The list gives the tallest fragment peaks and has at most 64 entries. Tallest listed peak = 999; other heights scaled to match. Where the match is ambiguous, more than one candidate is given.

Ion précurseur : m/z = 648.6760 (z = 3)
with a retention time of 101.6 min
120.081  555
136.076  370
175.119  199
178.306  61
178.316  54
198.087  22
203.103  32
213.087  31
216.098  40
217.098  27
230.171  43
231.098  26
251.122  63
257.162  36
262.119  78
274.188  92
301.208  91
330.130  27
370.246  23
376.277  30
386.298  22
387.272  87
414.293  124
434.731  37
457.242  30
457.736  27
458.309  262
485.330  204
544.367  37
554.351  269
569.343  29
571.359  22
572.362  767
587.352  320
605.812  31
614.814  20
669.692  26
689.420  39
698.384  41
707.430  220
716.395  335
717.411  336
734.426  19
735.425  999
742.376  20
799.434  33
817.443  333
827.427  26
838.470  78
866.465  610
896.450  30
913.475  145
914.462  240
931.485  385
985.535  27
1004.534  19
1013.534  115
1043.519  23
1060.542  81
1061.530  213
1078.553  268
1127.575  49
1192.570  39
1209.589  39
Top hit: (+229.16)-ALASYMFNTEEALVR, near certain, 99%
PTMs: a TMT 6/10/11-plex tag on the N-terminus; Molecular formula: C84[13C]4H139N20[15N]O26S; Error: +1.9 ppm; Share of listed intensity explained: 94%; Precursor neutral mass: 1943.006 Da; Order not shown by the fragments: none
Labelled peaks:
120.081  555 immonium F
136.076  370 immonium Y
175.119  199 y1
178.306  61 ?
178.316  54 ?
198.087  22 int. NT-H2O
203.103  32 int. TE-CO
213.087  31 int. TE-H2O
216.098  40 int. NT
217.098  27 ?
230.171  43 intact tag
231.098  26 int. TE
251.122  63 ?
257.162  36 y2-NH3
262.119  78 int. FN
274.188  92 y2
301.208  91 b1
330.130  27 int. EEA
370.246  23 y3-NH3
376.277  30 ?
386.298  22 a2
387.272  87 y3
414.293  124 b2
434.731  37 ?
457.242  30 y8-H2O²⁺
457.736  27 y8-NH3²⁺
458.309  262 y4
485.330  204 b3
544.367  37 a4
554.351  269 b4-H2O
569.343  29 y5-H2O
571.359  22 ?
572.362  767 b4
587.352  320 y5
605.812  31 ?
614.814  20 ?
669.692  26 ?
689.420  39 ?
698.384  41 y6-H2O
707.430  220 a5
716.395  335 y6
717.411  336 b5-H2O
734.426  19 ?
735.425  999 b5
742.376  20 ?
799.434  33 y7-H2O
817.443  333 y7
827.427  26 ?
838.470  78 a6
866.465  610 b6
896.450  30 ?
913.475  145 y8-H2O
914.462  240 y8-NH3
931.485  385 y8
985.535  27 a7
1004.534  19 ?
1013.534  115 b7
1043.519  23 ?
1060.542  81 y9-H2O
1061.530  213 y9-NH3
1078.553  268 y9
1127.575  49 b8
1192.570  39 y10-NH3
1209.589  39 y10

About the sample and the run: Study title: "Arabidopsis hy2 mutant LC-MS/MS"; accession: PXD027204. Organism: Arabidopsis thaliana. Experimental condition: strain: Col-4; material: seedlings; genotype: wild type; medium: half-strength Murashige and Skoog, 1% sucrose, agar; fraction: 5. Proteolytic enzyme: trypsin. The peptide ions were fragmented by HCD; the mass spectrometer was Orbitrap Fusion Lumos.